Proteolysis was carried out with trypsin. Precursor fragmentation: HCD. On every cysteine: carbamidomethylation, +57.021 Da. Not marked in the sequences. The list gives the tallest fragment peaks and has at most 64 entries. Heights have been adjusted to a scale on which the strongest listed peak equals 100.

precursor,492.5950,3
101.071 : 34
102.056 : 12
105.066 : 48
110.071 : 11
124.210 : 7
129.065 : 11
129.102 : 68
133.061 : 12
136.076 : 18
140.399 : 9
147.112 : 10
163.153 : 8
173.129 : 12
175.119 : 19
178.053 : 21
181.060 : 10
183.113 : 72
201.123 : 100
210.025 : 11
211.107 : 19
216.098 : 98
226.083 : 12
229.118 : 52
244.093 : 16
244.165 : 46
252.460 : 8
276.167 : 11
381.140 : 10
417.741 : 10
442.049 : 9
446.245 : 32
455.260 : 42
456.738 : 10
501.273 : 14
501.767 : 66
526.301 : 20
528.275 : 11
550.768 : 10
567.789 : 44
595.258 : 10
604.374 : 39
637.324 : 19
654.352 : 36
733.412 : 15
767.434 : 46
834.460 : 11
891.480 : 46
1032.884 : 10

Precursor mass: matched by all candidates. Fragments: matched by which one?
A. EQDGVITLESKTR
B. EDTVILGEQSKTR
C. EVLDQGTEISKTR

Answer: C
Matching b and y ions: 5 for A, 2 for B and 10 for C.

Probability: 99%
What each peak is:
101.07  imm. Q
102.06  a1
175.12  y1
201.12  a2
211.11  b2-H2O
229.12  b2
276.17  y2
417.74  y7 2+
446.25  y8 2+
501.27  y9-H2O 2+
501.77  y9-NH3 2+
567.79  y10 2+
604.37  y5
733.41  y6
834.46  y7
891.48  y8